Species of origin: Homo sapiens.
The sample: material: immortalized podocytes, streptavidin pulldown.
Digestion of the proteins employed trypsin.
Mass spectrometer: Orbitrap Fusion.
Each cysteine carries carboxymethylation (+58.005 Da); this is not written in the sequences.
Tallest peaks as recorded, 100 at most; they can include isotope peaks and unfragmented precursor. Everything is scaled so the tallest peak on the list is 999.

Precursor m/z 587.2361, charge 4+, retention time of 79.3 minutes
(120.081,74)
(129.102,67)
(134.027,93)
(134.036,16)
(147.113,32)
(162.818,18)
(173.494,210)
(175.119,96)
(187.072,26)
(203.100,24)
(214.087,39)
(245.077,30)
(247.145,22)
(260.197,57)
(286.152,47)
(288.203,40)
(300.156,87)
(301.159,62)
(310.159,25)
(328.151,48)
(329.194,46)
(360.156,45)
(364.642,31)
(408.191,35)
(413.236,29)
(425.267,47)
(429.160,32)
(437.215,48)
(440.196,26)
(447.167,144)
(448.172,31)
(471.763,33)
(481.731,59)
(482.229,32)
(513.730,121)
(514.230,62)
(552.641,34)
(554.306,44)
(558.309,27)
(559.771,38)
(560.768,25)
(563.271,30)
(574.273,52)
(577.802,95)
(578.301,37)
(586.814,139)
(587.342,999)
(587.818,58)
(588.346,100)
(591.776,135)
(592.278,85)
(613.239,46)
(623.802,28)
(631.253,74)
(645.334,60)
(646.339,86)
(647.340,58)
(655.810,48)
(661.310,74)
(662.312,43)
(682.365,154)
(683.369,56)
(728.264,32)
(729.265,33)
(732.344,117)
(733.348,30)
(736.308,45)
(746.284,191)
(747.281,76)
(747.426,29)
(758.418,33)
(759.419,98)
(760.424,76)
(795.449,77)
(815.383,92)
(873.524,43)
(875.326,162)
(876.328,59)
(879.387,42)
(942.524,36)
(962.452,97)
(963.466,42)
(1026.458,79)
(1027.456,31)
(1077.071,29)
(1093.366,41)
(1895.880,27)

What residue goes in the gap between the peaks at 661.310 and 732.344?
With a residue mass of 71.037, alanine (A) matches the gap of 71.034.

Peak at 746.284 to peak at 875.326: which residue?
The gap equals 129.042 and corresponds to glutamate (E), which has a residue mass of 129.043.

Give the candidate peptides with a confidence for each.
RECPSDECGAGVFM(ox)ASHFDR (confident)

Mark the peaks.
120.081	Imm-F
175.119	y1
245.077	int. DE
247.145	int. VF
286.152	b2
364.642	b6-H2O²⁺
429.160	b3-H2O
437.215	y3
440.196	y7²⁺
447.167	b3
448.172	b3+i
481.731	y8-CH4SO²⁺
482.229	y8-CH4SO²⁺+i
513.730	y8²⁺
514.230	y8²⁺+i
563.271	y9²⁺
574.273	y4
591.776	y10²⁺
592.278	y10²⁺+i
613.239	b5-H2O
623.802	y12-CH4SO²⁺
631.253	b5
655.810	y12²⁺
661.310	y5
662.312	y5+i
728.264	b6-H2O
729.265	b6-NH3
732.344	y6
733.348	y6+i
736.308	y13²⁺
746.284	b6
747.281	b6+i
815.383	y7-CH4SO
875.326	b7
876.328	b7+i
879.387	y7
962.452	y8-CH4SO
1026.458	y8
1027.456	y8+i
1093.366	b9
Probably co-isolated: ADLLLSTQPGR [z=2] - b2 187.072, b3 300.156, y3 329.194, y6 645.334, y7 758.418